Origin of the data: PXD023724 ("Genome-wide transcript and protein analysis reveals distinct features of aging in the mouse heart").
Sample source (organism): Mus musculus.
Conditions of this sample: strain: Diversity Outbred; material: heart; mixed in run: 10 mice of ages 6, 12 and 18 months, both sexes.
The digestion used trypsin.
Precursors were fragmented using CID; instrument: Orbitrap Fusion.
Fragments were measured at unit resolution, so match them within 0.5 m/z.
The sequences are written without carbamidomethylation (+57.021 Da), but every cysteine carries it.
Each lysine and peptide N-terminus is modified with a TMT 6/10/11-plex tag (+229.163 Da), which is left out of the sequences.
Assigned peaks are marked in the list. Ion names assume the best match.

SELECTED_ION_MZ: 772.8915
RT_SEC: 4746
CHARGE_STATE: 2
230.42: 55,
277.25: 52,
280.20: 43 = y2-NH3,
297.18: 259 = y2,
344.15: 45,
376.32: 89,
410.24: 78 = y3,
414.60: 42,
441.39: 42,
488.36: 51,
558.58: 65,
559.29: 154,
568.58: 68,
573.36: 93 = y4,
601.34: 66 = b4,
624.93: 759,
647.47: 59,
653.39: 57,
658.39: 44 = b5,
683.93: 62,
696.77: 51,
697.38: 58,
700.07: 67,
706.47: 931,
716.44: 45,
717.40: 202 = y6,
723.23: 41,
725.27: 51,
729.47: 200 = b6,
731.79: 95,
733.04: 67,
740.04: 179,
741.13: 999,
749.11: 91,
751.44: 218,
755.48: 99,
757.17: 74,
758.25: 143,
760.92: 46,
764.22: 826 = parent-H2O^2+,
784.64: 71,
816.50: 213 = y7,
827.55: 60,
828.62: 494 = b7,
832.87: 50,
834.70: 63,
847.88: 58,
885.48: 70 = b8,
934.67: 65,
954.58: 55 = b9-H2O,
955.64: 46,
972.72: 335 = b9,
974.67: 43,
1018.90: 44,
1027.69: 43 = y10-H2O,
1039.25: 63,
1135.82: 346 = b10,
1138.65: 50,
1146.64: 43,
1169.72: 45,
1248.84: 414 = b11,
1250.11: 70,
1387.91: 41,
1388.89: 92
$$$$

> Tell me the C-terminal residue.
D, that is, aspartate.

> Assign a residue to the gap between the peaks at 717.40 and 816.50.
Here the gap is 99.10, a match for valine (V) with its residue mass of 99.07.

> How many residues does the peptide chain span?
13 amino acid residues.

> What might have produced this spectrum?
GVNTGAVGSYIYD
Confidence: very high

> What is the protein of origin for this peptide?
Cysteine-rich protein 2 (Crip2, Q9DCT8), residues 187 to 199.

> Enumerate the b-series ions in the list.
b4, b5, b6, b7, b8, b9, b10 and b11.